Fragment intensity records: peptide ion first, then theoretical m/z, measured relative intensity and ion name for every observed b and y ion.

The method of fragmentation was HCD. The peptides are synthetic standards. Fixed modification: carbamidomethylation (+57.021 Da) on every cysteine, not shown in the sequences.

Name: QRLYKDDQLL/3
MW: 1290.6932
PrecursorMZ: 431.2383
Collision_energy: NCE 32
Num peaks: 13
132.102 89 y1+
245.186 8 y2+
285.167 22 b2+
398.251 19 b3+
402.722 24 b6++
460.235 44 b7++
524.265 22 b8++
561.314 100 b4+
580.807 3 b9++
689.409 18 b5+
804.436 21 b6+
919.463 14 b7+
1047.522 3 b8+

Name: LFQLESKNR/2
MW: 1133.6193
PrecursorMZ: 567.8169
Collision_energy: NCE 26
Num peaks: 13
175.119 14 y1+
261.160 37 b2+
289.162 12 y2+
389.218 48 b3+
417.257 12 y3+
437.741 85 y7++
502.302 10 b4+
504.289 41 y4+
511.275 91 y8++
633.331 82 y5+
746.416 100 y6+
874.474 95 y7+
1021.543 6 y8+

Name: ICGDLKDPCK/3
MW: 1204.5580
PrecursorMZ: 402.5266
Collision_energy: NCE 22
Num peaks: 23
147.113 2 y1+
202.602 1 y3++
260.115 1 y4++
274.122 12 b2+
307.143 2 y2+
324.163 3 y5++
331.143 1 b3+
344.178 1 b6++
380.705 49 y6++
401.692 10 b7++
404.196 42 y3+
438.218 1 y7++
446.170 24 b4+
466.729 26 y8++
519.223 13 y4+
546.744 100 y9++
559.254 1 b5+
647.318 4 y5+
687.349 1 b6+
760.402 1 y6+
802.376 1 b7+
875.429 1 y7+
932.451 1 y8+